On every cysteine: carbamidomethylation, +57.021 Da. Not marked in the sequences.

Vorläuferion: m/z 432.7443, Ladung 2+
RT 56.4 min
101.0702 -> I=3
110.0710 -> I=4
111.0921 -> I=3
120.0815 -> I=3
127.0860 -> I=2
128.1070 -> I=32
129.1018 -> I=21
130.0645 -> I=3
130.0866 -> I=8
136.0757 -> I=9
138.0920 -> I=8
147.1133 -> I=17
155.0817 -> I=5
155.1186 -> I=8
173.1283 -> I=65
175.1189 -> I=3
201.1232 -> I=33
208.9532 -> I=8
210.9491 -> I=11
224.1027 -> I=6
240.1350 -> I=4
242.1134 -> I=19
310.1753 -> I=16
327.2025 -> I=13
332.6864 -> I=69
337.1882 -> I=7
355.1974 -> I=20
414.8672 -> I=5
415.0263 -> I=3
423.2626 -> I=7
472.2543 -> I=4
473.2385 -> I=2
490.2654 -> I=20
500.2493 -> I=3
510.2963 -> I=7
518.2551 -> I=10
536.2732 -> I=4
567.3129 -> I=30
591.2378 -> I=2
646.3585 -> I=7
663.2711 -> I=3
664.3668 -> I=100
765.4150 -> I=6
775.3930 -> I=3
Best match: VTPGSLYK
Chance of being right: 99%
Chemical formula: C40H65N9O12
Intensity explained: 76%
Backbone bonds with an ion: 7 of 7
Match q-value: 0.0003
Protein match: Small ribosomal subunit protein mS29 (RSM23, Q01163)
Protein positions: 51-58
Organism: Saccharomyces cerevisiae
Stretches of unproven order: none
Assignments: 147.1133 y1; 310.1753 y2; 423.2626 y3; 510.2963 y4; 567.3129 y5; 664.3668 y6; 332.6864 y6^2; 765.4150 y7; 201.1232 b2; 355.1974 b4; 129.1018 y1-H2O; 130.0866 y1-NH3; 646.3585 y6-H2O; 337.1882 b4-H2O; 173.1283 a2; 327.2025 a4; 127.0860 internal-PG-CO; 155.0817 internal-PG; 224.1027 internal-PGS-H2O; 242.1134 internal-PGS; 136.0757 imm. Y

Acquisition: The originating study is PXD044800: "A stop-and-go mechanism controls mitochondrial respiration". Material from Saccharomyces cerevisiae was analysed. Enzymatic digestion was performed using trypsin. MS used: Orbitrap Exploris 480.